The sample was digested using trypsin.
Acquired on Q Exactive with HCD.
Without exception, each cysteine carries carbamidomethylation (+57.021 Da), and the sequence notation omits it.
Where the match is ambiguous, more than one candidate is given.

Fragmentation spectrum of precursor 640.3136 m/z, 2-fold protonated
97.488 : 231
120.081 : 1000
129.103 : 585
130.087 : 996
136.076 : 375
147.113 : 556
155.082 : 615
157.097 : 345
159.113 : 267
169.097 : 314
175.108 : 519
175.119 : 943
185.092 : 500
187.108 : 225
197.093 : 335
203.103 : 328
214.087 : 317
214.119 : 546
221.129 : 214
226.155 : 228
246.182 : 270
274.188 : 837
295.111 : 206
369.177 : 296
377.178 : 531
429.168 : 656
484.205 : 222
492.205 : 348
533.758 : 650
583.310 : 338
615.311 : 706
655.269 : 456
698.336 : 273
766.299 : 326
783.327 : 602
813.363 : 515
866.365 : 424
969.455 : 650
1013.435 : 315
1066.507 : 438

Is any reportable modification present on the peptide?
No.

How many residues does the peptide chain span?
Length: 12 residues.

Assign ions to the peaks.
y1-H2O 129.103
y1-NH3 130.087
Imm-Y 136.076
y1 147.113
b2-NH3 197.093
b2 214.119
y2 246.182
internal PGVD 369.177
internal PGVDD 484.205
y10(2+) 533.758
y5 583.310
y6 698.336
y7 813.363
y9 969.455
y10 1066.507

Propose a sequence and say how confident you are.
VNPGVDDSSYVK
Reliability: high, 99%